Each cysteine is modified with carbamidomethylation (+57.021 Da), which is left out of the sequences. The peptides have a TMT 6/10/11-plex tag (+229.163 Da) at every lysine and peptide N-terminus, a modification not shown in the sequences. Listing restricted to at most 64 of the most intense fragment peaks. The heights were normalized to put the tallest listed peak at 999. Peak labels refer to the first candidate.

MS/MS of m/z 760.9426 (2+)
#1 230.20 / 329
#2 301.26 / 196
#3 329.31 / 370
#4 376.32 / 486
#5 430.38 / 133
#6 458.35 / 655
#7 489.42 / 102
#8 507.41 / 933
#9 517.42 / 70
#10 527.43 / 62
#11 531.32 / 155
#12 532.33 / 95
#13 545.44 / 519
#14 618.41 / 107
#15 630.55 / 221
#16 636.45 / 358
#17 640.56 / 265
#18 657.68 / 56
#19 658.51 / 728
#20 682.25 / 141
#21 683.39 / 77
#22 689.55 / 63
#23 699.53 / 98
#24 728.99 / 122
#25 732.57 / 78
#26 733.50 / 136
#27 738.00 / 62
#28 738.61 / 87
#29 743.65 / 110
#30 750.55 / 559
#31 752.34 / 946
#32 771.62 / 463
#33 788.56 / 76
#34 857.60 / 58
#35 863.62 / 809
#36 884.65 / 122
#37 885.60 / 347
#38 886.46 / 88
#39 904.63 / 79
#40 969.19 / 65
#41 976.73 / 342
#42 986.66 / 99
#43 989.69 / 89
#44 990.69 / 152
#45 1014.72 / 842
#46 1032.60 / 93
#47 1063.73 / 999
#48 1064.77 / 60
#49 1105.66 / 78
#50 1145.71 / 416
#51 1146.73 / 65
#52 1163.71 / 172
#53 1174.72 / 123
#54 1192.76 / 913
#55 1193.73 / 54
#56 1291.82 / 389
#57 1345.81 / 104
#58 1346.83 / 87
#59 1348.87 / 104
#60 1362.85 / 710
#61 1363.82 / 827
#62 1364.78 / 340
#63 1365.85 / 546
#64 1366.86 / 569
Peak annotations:
y1 376.32
y2 507.41
y3 636.45
y4 750.55
y5 863.62
y6 976.73
y7 1063.73
y8 1192.76
b1 329.31
b2 458.35
b3 545.44
b4 658.51
b5 771.62
b6 885.60
b7 1014.72
b8 1145.71
y2-H2O 489.42
y3-H2O 618.41
y4-H2O 732.57
y4-NH3 733.50
y8-H2O 1174.72
b3-H2O 527.43
b4-H2O 640.56
a1 301.26
a2 430.38
a3 517.42
a4 630.55
a6 857.60
a7 986.66
parent-H2O 2+ 752.34
b6 isotope 886.46
y7 isotope 1064.77
b8 isotope 1146.73
y8 isotope 1193.73
Possible identities:
#1 VESLLNEMK - firm, 99%
Calculated monoisotopic mass: 1519.8686 Da
Precursor mass error: +1.4 ppm
Bonds covered: 8 of 8
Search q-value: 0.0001
Protein: Centromere protein F (CENPF, P49454)
Residues: 1797-1805
Neutral mass: 1519.871 Da

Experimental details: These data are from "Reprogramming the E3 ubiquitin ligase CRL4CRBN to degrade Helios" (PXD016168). The sample analysed here came from Homo sapiens. Sample conditions: run type: fraction series; strain: Jurkat; material: cells; health: T-cell acute lymphoblastic leukemia cell line; time: 4 hours; tmt channels: vehicle (DMSO) x3, ALV1 1 µM, ALV2 1 µM; fraction: 19. Digestion: trypsin. Instrument and fragmentation method: Orbitrap Fusion Lumos, CID. Fragments were measured at unit resolution, so match them within 0.5 m/z.